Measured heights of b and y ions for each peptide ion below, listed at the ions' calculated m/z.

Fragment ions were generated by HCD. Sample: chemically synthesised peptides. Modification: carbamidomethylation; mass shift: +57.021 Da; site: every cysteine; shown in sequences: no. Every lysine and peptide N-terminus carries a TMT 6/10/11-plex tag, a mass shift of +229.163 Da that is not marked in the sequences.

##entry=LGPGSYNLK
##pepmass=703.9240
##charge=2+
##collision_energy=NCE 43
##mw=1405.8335
#Ion m/z  Relative  Annotation
343.254  1.00  b1
376.276  0.98  y1
400.276  0.69  b2
489.360  0.45  y2
497.328  0.04  b3
504.290  0.02  y7++
554.350  0.16  b4
603.403  0.43  y3
641.382  0.25  b5
766.466  0.22  y4
804.445  0.12  b6
853.498  0.14  y5
910.520  0.12  y6
918.488  0.33  b7
1007.572  0.25  y7
1031.572  0.09  b8
1064.594  0.41  y8

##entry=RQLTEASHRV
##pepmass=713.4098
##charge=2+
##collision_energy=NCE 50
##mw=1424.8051
#Ion m/z  Relative  Annotation
274.187  0.33  y2
386.271  1.00  b1
411.246  0.26  y3
429.256  0.79  b5++
464.774  0.21  b6++
508.290  0.17  b7++
514.330  0.15  b2
569.315  0.31  y5
857.504  0.62  b5
928.541  0.31  b6
1015.573  0.19  b7
1040.548  0.14  y9
1152.632  0.28  b8

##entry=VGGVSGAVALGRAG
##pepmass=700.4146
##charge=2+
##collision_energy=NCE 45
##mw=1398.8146
#Ion m/z  Relative  Annotation
147.076  0.08  y2
303.178  0.11  y3
329.239  0.39  b1
360.199  0.15  y4
386.260  0.29  b2
443.282  0.41  b3
473.283  0.10  y5
542.350  0.21  b4
544.320  0.14  y6
627.380  0.05  b12++
629.382  0.15  b5
643.389  0.07  y7
686.403  0.66  b6
714.426  0.09  y8
757.441  1.00  b7
771.447  0.15  y9
856.509  0.35  b8
858.479  0.15  y10
927.546  0.23  b9
957.548  0.07  y11
1014.569  0.09  y12
1040.630  0.04  b10
1071.591  0.33  y13

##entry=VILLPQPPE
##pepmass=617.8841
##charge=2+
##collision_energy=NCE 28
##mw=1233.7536
#Ion m/z  Relative  Annotation
245.113  0.15  y2
329.239  0.03  b1
342.166  1.00  y3
442.323  0.06  b2
555.407  0.15  b3
567.277  0.02  y5
668.491  0.45  b4
765.544  0.02  b5
893.602  0.48  b6

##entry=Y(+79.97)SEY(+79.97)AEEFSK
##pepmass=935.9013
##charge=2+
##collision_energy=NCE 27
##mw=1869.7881
#Ion m/z  Relative  Annotation
376.276  0.94  y1
463.308  0.71  y2
473.200  1.00  b1
560.232  0.21  b2
610.376  0.72  y3
689.274  0.43  b3
739.419  0.47  y4
868.461  0.20  y5
932.304  0.31  b4
939.498  0.30  y6
1003.341  0.19  b5
1132.384  0.33  b6
1182.528  0.23  y7
1261.426  0.38  b7
1398.603  0.39  y9
1408.495  0.28  b8
1495.527  0.09  b9

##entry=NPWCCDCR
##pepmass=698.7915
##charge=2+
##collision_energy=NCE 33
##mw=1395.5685
#Ion m/z  Relative  Annotation
175.119  0.09  y1
335.150  1.00  y2
344.213  0.66  b1
441.266  0.05  b2
450.177  0.02  y3
527.189  0.07  y7++
610.207  0.02  y4
627.345  0.11  b3
770.238  0.06  y5
787.376  0.07  b4
947.406  0.02  b5
956.317  0.04  y6
1053.370  0.41  y7
1062.433  0.38  b6

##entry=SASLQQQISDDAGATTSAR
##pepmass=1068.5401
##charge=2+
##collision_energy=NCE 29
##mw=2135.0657
#Ion m/z  Relative  Annotation
175.119  0.16  y1
246.156  0.04  y2
317.202  0.17  b1
333.188  0.06  y3
388.239  0.21  b2
434.236  0.07  y4
475.271  0.31  b3
535.283  0.08  y5
588.355  0.33  b4
606.321  0.04  y6
663.342  0.09  y7
716.414  0.40  b5
734.379  1.00  y8
831.408  0.04  y16++
844.473  0.32  b6
849.406  0.56  y9
964.433  0.09  y10
972.531  0.39  b7
1051.465  0.47  y11
1085.615  0.36  b8
1164.549  0.27  y12
1172.647  0.09  b9
1287.674  0.33  b10
1292.608  0.21  y13
1402.701  0.53  b11
1420.666  0.24  y14
1473.738  0.07  b12
1530.760  0.07  b13
1548.725  0.19  y15
1601.797  0.07  b14
1661.809  0.09  y16
1702.844  0.02  b15
1748.841  0.14  y17
1803.892  0.02  b16
1819.878  0.09  y18
1961.961  0.04  b18

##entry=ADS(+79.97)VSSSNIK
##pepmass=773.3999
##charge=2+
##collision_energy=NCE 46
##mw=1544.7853
#Ion m/z  Relative  Annotation
301.207  0.54  b1
376.276  0.61  y1
416.234  1.00  b2
489.360  0.14  y2
603.403  0.07  y3
690.435  0.04  y4
777.467  0.04  y5

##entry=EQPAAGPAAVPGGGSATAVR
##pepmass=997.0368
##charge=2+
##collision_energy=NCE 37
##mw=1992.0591
#Ion m/z  Relative  Annotation
175.119  0.21  y1
274.187  0.02  y2
345.224  0.05  y3
359.213  0.72  b1
446.272  0.04  y4
486.267  0.04  y11++
487.271  1.00  b2
517.309  0.03  y5
584.324  0.13  b3
604.341  0.02  y6
655.361  0.36  b4
661.363  0.02  y7
718.384  0.03  y8
726.398  0.32  b5
753.905  0.01  y18++
775.406  0.05  y9
783.420  0.26  b6
872.458  0.89  y10
951.510  0.12  b8
971.527  0.13  y11
1022.547  0.23  b9
1042.564  0.07  y12
1113.601  0.03  y13
1121.615  0.26  b10
1210.654  0.21  y14
1267.675  0.30  y15
1338.712  0.13  y16
1409.750  0.05  y17
1506.802  0.32  y18
1634.861  0.03  y19